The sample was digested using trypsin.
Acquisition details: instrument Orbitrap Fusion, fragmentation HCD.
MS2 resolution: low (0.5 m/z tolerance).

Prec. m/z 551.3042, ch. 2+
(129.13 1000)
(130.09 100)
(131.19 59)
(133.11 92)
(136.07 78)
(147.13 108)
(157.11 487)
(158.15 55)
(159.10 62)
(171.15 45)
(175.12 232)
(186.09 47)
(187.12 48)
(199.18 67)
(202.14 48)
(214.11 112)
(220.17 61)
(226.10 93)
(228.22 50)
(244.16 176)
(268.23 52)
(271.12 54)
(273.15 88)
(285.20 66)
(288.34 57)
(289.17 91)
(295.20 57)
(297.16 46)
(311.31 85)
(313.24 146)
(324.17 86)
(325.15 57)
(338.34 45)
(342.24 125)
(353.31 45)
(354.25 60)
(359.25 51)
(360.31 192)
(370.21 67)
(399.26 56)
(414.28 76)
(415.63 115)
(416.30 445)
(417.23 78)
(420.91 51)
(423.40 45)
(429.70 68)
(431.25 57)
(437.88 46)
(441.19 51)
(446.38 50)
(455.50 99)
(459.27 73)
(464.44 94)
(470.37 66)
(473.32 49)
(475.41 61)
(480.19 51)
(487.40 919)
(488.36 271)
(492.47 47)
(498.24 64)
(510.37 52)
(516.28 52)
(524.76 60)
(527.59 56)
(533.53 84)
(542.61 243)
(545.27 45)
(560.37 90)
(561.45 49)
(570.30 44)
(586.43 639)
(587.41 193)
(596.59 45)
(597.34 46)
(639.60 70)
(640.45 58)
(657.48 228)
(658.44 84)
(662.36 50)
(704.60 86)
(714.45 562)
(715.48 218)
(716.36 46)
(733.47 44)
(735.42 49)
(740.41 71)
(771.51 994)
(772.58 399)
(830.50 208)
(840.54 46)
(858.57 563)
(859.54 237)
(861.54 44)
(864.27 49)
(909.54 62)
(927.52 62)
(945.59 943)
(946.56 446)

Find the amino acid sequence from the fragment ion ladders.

The precursor has m/z 551.3042 and charge 2+, which gives a neutral mass of 1100.594 Da.

y ladder as read from the C-terminus, with water plus a proton (19.018) as the base:
y1 175.12: +156.10 = R
y2 288.34: +113.22 = L/I
y3 359.25: +70.91 = A
y4 416.30: +57.05 = G
y5 487.40: +71.10 = A
y6 586.43: +99.03 = V
y7 657.48: +71.05 = A
y8 714.45: +56.97 = G
y9 771.51: +57.06 = G
y10 858.57: +87.06 = S
y11 945.59: +87.02 = S
Difference between MH+ and the last y ion: 156.01 = a gap that fits R, or G + V (order open)

b series | from N-terminus | start H+ (1.007):
b? 157.11: +156.10 = a gap that fits R, or G + V (order open)
b? 244.16: +87.05 = S
b? 516.28: +272.12 = a gap, not read here

So far the sequence reads [156.10 Da]SSGGAVAGALR, with masses in place of the unread parts. Read L as L or I.

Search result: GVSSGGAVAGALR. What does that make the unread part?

156.10 Da is GV, whose residues add up to 156.090.
Its calculated mass is 1100.594 Da, and the precursor gives 1100.594.

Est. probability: 99%
Peak identities: y1 +R (175.12), y2 +L (288.34), y3 +A (359.25), y4 +G (416.30), y5 +A (487.40), y6 +V (586.43), y7 +A (657.48), y8 +G (714.45), y9 +G (771.51), y10 +S (858.57), y11 +S (945.59), b2 +GV (157.11), b3 +S (244.16), b7 (516.28), y3-NH3 (342.24), y4-NH3 (399.26), y5-NH3 (470.37), y10-H2O (840.54), b3-H2O (226.10), b4-H2O (313.24), b5-H2O (370.21), b7-H2O (498.24), b8-H2O (597.34), b12-H2O (909.54), a2 (129.13), a5 (360.31), prec-H2O^2+ (542.61), y5 M+1 (488.36), y6 M+1 (587.41), y7 M+1 (658.44), y8 M+1 (715.48), y9 M+1 (772.58), y10 M+1 (859.54), y11 M+1 (946.56)